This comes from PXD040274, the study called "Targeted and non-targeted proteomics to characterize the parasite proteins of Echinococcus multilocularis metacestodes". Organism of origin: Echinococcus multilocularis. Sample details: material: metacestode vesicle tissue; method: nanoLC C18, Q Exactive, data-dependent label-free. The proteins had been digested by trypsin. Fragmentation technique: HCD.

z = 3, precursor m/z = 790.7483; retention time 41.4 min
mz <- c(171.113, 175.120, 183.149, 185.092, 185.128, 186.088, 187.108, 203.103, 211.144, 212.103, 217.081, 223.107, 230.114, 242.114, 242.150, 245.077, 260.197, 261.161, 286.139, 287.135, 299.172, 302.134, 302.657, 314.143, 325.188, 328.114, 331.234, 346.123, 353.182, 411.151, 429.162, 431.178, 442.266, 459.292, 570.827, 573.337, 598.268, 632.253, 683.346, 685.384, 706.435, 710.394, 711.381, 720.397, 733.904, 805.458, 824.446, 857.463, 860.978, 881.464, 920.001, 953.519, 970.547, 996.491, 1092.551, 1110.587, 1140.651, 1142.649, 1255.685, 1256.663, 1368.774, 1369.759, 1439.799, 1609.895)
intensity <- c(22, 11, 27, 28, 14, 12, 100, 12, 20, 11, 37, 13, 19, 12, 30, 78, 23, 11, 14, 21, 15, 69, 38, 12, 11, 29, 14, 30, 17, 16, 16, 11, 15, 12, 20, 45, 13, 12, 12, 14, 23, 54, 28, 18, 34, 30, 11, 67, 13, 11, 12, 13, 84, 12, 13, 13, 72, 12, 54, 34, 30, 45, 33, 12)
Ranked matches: {"SVDETTQGLALDGILFHNQALK": "99%"}
Molecular formula: C104H168N28O35
Mass error: +0.2 ppm
Matched intensity: 72%
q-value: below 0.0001
Observed mass: 2369.223 Da
Ions assigned: GL internal 171.113, TT-H2O internal 185.092, LA internal 185.128, QG internal 186.088, b2+ 187.108, TT internal 203.103, TQ-H2O internal 212.103, DE-CO internal 217.081, TQ internal 230.114, GLA internal 242.150, DE internal 245.077, y2+ 260.197, LF internal 261.161, LDG internal 286.139, TQG internal 287.135, QGL internal 299.172, b3+ 302.134, NQA internal 314.143, DET-H2O internal 328.114, y3+ 331.234, DET internal 346.123, b4+ 431.178, y4-NH3+ 442.266, y4+ 459.292, y10++ 570.827, y5+ 573.337, y6+ 710.394, y13++ 720.397, y15++ 805.458, y7+ 857.463, y16-NH3++ 860.978, y17++ 920.001, y8-NH3+ 953.519, y8+ 970.547, y10+ 1140.651, y11+ 1255.685, y12+ 1368.774, y13+ 1439.799, y15+ 1609.895